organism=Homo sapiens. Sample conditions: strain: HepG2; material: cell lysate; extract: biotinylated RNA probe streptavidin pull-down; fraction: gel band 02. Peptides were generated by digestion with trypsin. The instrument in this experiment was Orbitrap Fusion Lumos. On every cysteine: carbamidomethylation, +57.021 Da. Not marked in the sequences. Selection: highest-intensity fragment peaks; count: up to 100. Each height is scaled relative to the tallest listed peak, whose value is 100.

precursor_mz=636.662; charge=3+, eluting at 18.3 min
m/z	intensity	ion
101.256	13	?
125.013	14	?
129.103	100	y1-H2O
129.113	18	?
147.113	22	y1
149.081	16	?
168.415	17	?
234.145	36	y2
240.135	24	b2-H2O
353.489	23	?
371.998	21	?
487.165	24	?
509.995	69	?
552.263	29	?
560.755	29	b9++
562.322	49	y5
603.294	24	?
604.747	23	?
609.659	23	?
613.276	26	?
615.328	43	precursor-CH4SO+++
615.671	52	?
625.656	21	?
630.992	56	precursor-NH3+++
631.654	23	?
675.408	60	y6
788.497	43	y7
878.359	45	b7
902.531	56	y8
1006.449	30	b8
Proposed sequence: KEM[Oxidation]TNEEKNIITNLSK
Match confidence: 0.90
Could also be: none close
Elemental formula: C79H138N22O30S | Cleavages seen: 7 of 15 | Protein's organism: Homo sapiens | Precursor neutral mass: 1906.964 Da | Residues the ladder does not order: K1-E7, T12-L14